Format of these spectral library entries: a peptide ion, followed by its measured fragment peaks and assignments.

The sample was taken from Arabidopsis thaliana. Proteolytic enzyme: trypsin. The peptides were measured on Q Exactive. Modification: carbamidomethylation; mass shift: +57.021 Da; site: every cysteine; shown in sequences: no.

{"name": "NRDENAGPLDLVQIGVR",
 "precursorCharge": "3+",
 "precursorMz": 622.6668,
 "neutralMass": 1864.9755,
 "mz_values": [412.241, 427.683, 444.295, 541.748, 555.347, 559.295, 572.355, 585.332, 629.262, 671.421, 690.359, 700.309, 710.346, 716.290, 729.330, 749.892, 757.321, 777.383, 784.510, 809.377, 899.532, 940.508, 1012.600, 1057.526, 1066.542, 1082.490, 1110.625, 1153.576],
 "intensity_values": [124, 86, 134, 104, 122, 113, 500, 187, 205, 543, 105, 98, 125, 94, 114, 163, 1000, 158, 193, 101, 674, 114, 125, 120, 127, 558, 124, 194],
 "ion": ["", "b8^2+", "y4", "b10^2+", "y10^2+", "", "y5", "", "b5", "y6", "", "b6", "", "", "a7", "", "b7", "", "y7", "", "y8", "", "y9", "", "", "b10", "", ""]}
Confidence: high

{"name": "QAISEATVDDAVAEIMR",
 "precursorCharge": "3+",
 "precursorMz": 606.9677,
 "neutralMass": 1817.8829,
 "mz_values": [419.245, 494.229, 511.243, 548.284, 582.287, 600.299, 619.306, 665.319, 683.334, 701.352, 718.390, 782.404, 789.426, 904.452, 1019.482, 1030.470],
 "intensity_values": [117, 44, 60, 267, 86, 87, 1000, 61, 177, 147, 481, 52, 214, 257, 651, 137],
 "ion": ["y3", "", "b5-18", "y4", "b6-18", "b6", "", "", "b7-18", "b7", "y6", "b8-18", "y7", "y8", "y9", "b10"]}
Confidence: high

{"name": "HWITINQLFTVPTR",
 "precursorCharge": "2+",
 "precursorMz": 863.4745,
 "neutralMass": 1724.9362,
 "mz_values": [324.144, 373.210, 419.224, 437.235, 472.273, 520.271, 538.287, 573.334, 633.351, 651.371, 720.400, 770.742, 783.404, 833.483, 854.462, 893.455, 897.447, 961.549, 1025.494, 1075.589, 1137.585, 1188.672, 1289.720, 1298.621, 1402.807, 1588.886],
 "intensity_values": [227, 77, 60, 71, 41, 39, 24, 33, 23, 21, 43, 16, 20, 26, 77, 17, 26, 39, 25, 240, 32, 153, 642, 37, 1000, 367],
 "ion": ["b2", "", "b3-18", "b3", "y8-18^2+", "b4-18", "b4", "y5", "b5-18", "b5", "y6", "", "", "y7", "precursor-18^2+", "b7", "", "y8", "", "y9", "", "y10", "y11", "", "y12", "y13"]}
Confidence: high

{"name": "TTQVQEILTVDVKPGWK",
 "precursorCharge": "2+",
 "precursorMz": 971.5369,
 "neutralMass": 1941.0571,
 "mz_values": [331.164, 430.229, 487.260, 498.291, 528.314, 558.293, 615.365, 669.313, 687.326, 714.434, 747.929, 777.383, 782.411, 800.417, 829.454, 883.460, 901.457, 922.432, 928.520, 996.543, 1013.482, 1029.572, 1112.545, 1142.657, 1246.611, 1255.744, 1384.782, 1440.131, 1495.817, 1512.837, 1611.899],
 "intensity_values": [214, 141, 604, 64, 36, 50, 223, 85, 127, 224, 42, 66, 63, 120, 238, 44, 59, 39, 230, 44, 125, 590, 76, 1000, 65, 569, 618, 79, 145, 651, 424],
 "ion": ["b3", "b4", "y4", "", "", "b5", "y5", "b6-18", "b6", "y6", "y13-18^2+", "", "b7-18", "b7", "y7", "", "", "", "y8", "b9-18", "", "y9", "", "y10", "", "y11", "y12", "", "y13-17", "y13", "y14"]}
Confidence: high